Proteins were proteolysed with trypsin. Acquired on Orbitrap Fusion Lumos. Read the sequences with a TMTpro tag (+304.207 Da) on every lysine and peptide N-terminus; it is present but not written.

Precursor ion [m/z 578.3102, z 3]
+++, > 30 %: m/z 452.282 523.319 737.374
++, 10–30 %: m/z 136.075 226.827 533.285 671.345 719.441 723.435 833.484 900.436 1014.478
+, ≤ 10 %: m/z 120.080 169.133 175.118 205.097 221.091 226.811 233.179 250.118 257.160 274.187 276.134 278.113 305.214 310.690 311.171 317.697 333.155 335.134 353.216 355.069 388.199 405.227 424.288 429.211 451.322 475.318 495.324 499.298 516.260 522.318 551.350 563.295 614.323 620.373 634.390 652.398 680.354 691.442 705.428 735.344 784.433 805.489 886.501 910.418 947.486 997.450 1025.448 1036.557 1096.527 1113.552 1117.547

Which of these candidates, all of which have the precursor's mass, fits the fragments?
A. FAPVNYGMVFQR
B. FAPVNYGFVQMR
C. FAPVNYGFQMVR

Answer C: FAPVNYGFQMVR. Matches among the b and y ions: 11 for A, 12 for B and 14 for C.

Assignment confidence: 99%
Annotated peaks: 120.080 [immonium F] | 136.075 [immonium Y] | 175.118 [y1] | 205.097 [int(GF)] | 221.091 [int(YG)] | 250.118 [int(NY-28)] | 257.160 [y2-17] | 274.187 [y2] | 276.134 [int(FQ)] | 278.113 [int(NY)] | 305.214 [intact tag] | 311.171 [int(PVN)] | 333.155 [int(GFQ)] | 335.134 [int(NYG)] | 388.199 [y3-17] | 405.227 [y3] | 424.288 [a1] | 452.282 [b1] | 495.324 [a2] | 516.260 [y4-17] | 523.319 [b2] | 533.285 [y4] | 620.373 [b3] | 680.354 [y5] | 691.442 [a4] | 719.441 [b4] | 737.374 [y6] | 805.489 [a5] | 833.484 [b5] | 900.436 [y7] | 997.450 [y8-17] | 1014.478 [y8] | 1096.527 [y9-17] | 1113.552 [y9]